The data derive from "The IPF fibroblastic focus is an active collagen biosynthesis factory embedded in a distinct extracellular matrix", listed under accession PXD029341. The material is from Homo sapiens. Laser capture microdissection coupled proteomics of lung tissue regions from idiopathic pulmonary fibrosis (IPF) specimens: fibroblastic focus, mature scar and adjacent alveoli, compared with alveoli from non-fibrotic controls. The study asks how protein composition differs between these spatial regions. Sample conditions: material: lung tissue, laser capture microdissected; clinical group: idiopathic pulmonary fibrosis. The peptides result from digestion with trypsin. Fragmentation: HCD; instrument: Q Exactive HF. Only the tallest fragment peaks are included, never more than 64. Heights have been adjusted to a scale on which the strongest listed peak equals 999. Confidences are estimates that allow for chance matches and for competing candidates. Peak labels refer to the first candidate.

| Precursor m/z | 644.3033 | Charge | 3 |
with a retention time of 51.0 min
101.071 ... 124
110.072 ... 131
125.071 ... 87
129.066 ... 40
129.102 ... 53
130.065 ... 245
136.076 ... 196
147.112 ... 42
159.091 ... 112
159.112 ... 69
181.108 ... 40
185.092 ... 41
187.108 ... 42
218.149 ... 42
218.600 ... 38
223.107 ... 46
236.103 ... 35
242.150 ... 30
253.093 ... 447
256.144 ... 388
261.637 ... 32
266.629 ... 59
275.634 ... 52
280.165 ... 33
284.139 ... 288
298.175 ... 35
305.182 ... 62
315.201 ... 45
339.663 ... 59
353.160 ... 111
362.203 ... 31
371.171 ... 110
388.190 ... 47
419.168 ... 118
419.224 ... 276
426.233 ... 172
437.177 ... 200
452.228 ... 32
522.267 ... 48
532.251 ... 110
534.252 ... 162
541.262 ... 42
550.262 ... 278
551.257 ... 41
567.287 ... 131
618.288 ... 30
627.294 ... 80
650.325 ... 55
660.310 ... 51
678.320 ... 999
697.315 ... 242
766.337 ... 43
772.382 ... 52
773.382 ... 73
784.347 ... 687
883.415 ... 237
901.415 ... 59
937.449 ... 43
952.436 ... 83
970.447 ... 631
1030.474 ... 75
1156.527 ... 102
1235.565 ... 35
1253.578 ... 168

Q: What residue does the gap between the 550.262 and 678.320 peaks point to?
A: Spacing 128.058 -> glutamine (Q), residue mass 128.059.

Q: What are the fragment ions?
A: 147.112: y1+, 218.149: y2+, 305.182: y3+, 362.203: y4+, 419.224: y5+, 534.252: y6+, 697.315: y7+, 784.347: y8+, 883.415: y9+, 970.447: y10+, 1156.527: y11+, 1253.578: y12+, 627.294: y12++, 253.093: b2+, 437.177: b4+, 550.262: b5+, 275.634: b5++, 678.320: b6+, 339.663: b6++, 388.190: b7++, 129.102: y1-H2O+, 766.337: y8-H2O+, 952.436: y10-H2O+, 1235.565: y12-H2O+, 618.288: y12-H2O++, 419.168: b4-H2O+, 532.251: b5-H2O+, 266.629: b5-H2O++, 660.310: b6-H2O+, 1030.474: b9-H2O+, 522.267: a5+, 650.325: a6+, 159.112: SV-CO internal, 185.092: PS internal, 187.108: SV internal, 242.150: LQ internal, 256.144: PW-CO internal, 280.165: PSL-H2O internal, 284.139: PW internal, 298.175: PSL internal, 353.160: PWS-H2O internal, 371.171: PWS internal, 426.233: PSLQ internal, 101.071: imm(Q), 110.072: imm(H), 136.076: imm(Y), 159.091: imm(W)

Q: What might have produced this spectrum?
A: HDPSLQPWSVSYDGGSAK
P(correct): 0.99
Lower-ranked matches: none close